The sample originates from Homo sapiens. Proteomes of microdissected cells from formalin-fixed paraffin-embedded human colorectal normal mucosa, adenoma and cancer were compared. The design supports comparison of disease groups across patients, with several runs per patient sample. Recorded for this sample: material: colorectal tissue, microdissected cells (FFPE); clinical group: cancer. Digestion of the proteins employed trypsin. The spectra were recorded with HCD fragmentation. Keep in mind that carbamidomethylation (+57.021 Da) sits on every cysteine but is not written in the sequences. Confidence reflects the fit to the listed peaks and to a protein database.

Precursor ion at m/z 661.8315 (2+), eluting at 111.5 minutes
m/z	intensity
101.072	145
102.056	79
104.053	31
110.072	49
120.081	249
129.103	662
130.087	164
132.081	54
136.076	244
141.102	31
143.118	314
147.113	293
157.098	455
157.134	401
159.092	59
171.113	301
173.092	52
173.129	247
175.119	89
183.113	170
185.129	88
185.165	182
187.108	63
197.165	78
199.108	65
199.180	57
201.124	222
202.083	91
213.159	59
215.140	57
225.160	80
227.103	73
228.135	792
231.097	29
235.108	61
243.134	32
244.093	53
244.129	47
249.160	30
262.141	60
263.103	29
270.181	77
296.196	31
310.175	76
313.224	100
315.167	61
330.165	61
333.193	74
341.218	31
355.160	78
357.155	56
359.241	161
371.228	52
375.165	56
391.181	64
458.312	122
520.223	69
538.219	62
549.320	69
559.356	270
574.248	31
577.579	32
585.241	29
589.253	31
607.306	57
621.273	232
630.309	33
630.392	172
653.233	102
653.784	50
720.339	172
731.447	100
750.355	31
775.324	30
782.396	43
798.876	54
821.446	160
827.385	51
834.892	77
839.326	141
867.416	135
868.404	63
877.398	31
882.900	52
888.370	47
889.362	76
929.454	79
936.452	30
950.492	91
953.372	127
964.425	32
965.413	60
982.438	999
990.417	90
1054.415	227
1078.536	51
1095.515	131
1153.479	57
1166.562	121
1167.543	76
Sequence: GVAIN[Deamidated]FVTEEDK (confident, 99%)
Elemental formula: C58H91N13O22; Theoretical neutral mass: 1321.6402 Da; Source protein: Eukaryotic initiation factor 4A-II (EIF4A2, Q14240); Location: 371-382; Organism: Homo sapiens; Order not fixed by the main ion series: G1-V2
Annotation: 147.113 is y1; 262.141 is y2; 391.181 is y3; 520.223 is y4; 621.273 is y5; 720.339 is y6; 867.416 is y7; 982.438 is y8; 1095.515 is y9; 1166.562 is y10; 157.098 is b2; 228.135 is b3; 341.218 is b4; 130.087 is y1-NH3; 244.129 is y2-H2O; 964.425 is y8-H2O; 965.413 is y8-NH3; 129.103 is a2; 313.224 is a4; 330.165 is internal VTE; 102.056 is immonium E; 120.081 is immonium F